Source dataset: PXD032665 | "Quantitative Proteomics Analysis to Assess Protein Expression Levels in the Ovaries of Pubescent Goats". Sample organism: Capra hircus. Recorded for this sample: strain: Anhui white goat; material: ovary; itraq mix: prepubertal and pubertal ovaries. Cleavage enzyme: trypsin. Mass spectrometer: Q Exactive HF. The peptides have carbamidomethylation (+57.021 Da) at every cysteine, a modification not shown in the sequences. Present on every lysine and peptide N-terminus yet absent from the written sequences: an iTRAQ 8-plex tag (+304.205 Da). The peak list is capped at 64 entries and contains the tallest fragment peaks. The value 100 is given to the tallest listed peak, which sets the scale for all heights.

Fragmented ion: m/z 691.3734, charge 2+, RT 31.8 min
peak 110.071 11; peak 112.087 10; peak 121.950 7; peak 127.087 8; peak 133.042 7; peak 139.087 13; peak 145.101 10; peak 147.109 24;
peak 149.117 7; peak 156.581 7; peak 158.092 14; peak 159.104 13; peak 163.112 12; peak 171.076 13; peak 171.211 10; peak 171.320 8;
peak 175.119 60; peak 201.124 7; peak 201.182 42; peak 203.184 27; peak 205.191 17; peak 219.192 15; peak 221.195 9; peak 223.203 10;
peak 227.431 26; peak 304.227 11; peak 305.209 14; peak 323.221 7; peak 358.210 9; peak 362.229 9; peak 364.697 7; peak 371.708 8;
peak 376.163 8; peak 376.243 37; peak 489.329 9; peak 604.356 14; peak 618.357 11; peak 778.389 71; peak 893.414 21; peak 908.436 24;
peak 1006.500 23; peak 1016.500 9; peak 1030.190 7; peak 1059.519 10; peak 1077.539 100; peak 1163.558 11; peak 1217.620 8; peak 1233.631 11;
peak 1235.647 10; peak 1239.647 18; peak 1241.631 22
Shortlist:
* ALDCSGVTVR (99%)
Molecular formula: C50[13C]7H100N17[15N]O19S
Mass error: -1.1 ppm
Bond coverage: 6 of 9
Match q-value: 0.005
Protein: Nicotinate phosphoribosyltransferase (NAPRT, A0A8C2NN19)
Residues: 98-107
Measured neutral mass: 1380.732 Da
Fragment assignments: 112.087 imm R-NH3, 133.042 imm C(cam), 158.092 y1-NH3, 175.119 y1, 358.210 y3-NH3, 376.243 b1, 489.329 b2, 604.356 b3, 618.357 y6, 778.389 y7, 893.414 y8, 908.436 b6, 1006.500 y9